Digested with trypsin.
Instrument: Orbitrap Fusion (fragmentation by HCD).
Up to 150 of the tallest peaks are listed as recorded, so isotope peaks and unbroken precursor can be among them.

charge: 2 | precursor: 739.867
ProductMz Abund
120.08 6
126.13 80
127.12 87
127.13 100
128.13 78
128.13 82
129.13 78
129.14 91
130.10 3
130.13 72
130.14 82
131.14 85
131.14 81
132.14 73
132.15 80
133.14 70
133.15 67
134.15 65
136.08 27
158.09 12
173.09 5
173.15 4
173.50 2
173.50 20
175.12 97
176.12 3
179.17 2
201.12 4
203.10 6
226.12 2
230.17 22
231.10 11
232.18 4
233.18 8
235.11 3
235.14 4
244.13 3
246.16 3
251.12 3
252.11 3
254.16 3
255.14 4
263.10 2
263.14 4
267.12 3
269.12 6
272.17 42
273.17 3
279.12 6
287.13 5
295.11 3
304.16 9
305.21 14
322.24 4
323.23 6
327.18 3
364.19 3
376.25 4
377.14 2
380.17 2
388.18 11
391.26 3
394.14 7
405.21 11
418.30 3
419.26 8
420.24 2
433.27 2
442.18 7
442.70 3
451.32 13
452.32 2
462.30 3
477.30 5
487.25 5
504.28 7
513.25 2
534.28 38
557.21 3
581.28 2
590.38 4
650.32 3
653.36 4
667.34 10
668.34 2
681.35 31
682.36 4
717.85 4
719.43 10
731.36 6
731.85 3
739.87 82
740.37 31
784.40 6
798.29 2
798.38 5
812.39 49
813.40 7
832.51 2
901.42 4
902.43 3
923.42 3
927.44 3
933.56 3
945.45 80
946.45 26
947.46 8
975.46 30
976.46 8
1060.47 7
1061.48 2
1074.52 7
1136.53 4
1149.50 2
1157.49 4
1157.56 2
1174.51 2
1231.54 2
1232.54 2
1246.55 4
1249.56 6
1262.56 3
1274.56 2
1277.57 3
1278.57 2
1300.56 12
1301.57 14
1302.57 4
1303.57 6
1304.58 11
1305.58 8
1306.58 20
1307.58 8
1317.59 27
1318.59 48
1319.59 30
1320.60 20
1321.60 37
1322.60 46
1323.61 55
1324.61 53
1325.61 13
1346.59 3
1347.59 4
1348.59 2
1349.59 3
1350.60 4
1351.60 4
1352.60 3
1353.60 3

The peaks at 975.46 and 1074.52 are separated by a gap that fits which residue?
They sit 99.06 apart, and that matches valine (V) (residue mass 99.07).

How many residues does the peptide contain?
Length: 9 residues.

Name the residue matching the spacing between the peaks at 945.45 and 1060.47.
The spacing of 115.02 matches aspartate (D), whose residue mass is 115.03.

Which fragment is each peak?
175.12 [y1 +R]; 304.16 [y2 +E]; 405.21 [y3 +T]; 504.28 [y4 +V]; 667.34 [y5 +Y]; 798.38 [y6 +M]; 945.45 [y7 +F]; 1060.47 [y8 +D]; 419.26 [b1 +(+304.21)-N]; 534.28 [b2 +D]; 681.35 [b3 +F]; 812.39 [b4 +M]; 975.46 [b5 +Y]; 1074.52 [b6 +V]; 158.09 [y1-NH3]; 287.13 [y2-NH3]; 388.18 [y3-NH3]; 487.25 [y4-NH3]; 244.13 [y4-NH3^2]; 650.32 [y5-NH3]; 927.44 [y7-H2O]; 1157.56 [b7-H2O]; 391.26 [a1]; 653.36 [a3]; 784.40 [a4]; 947.46 [a5]; 731.36 [precursor-NH3^2]; 739.87 [precursor^2]; 201.12 [internal VT]; 203.10 [internal TE-CO]; 231.10 [internal TE]; 235.11 [internal DF-CO]; 235.14 [internal YV-CO]; 251.12 [internal FM-CO]; 263.10 [internal DF]; 263.14 [internal YV]; 267.12 [internal MY-CO]; 279.12 [internal FM]; 295.11 [internal MY]; 364.19 [internal YVT]; 394.14 [internal DFM]; 442.18 [internal FMY]; 557.21 [internal DFMY]; 120.08 [imm F]; 136.08 [imm Y]; 305.21 [intact tag]; 126.13 [reporter]; 127.12 [reporter]; 127.13 [reporter]; 128.13 [reporter]; 128.13 [reporter]; 129.13 [reporter]; 129.14 [reporter]; 130.13 [reporter]; 130.14 [reporter]; 131.14 [reporter]; 131.14 [reporter]; 132.14 [reporter]; 132.15 [reporter]; 133.14 [reporter]; 133.15 [reporter]; 134.15 [reporter]; 176.12 [y1+i]; 668.34 [y5+i]; 682.36 [b3+i]; 731.85 [precursor-NH3^2+i]; 740.37 [precursor^2+i]; 813.40 [b4+i]; 946.45 [y7+i]; 976.46 [b5+i]; 1061.48 [y8+i]

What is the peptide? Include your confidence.
(+304.21)-NDFMYVTER, confident, 99%

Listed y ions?
y1, y2, y3, y4, y5, y6, y7 and y8.

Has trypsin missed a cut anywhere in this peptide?
Count: 0.